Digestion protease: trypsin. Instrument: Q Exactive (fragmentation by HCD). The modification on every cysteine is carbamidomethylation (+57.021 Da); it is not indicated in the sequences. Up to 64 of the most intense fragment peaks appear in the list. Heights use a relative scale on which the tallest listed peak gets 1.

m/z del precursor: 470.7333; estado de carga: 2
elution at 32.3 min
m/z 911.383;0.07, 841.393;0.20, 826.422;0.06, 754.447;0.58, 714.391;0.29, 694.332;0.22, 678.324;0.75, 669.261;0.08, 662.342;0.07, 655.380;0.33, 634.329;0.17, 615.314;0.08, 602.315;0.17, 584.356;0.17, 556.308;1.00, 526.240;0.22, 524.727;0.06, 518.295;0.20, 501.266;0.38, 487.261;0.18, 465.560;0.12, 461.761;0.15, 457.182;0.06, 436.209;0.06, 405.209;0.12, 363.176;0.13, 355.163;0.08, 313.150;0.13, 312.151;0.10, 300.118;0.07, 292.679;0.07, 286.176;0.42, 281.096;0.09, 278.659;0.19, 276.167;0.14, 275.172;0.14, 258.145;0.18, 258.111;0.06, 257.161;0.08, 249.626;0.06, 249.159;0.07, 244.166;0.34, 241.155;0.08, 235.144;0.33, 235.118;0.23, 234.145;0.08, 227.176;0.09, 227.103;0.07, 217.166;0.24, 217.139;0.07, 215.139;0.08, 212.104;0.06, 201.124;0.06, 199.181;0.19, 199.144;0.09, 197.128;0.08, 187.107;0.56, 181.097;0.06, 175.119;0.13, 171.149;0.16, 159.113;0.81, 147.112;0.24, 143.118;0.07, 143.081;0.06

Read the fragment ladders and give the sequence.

The precursor, m/z 470.7333 with charge state 2+, has neutral mass 939.452 Da.

y series, reading in from the C-terminus, initial value water plus a proton (19.018):
y1 175.119: +156.101 = R
y2 276.167: +101.048 = T
y3 405.209: +129.042 = E
y4 518.295: +113.086 = L/I
y5 678.324: +160.029 = C(+57.02)
y6 841.393: +163.069 = Y
From the end of the y ladder to the whole peptide (MH+): 99.07 = V

The peptide in the match is VYCLETR, at 939.448 Da by calculation. Note that the steps do not separate L from I.

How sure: almost certain
Identified fragments: 678.324 y5, 501.266 y4-NH3, 235.144 a2, 518.295 y4, 841.393 y6, 276.167 y2, 175.119 y1, 405.209 y3
Probable co-eluting peptide: PHQYPALTPEQK (3+, m/z 470.25): 147.112 y1, 235.118 b2, 275.172 y2, 363.176 b3, 526.240 b4, 602.315 y5, 694.332 b6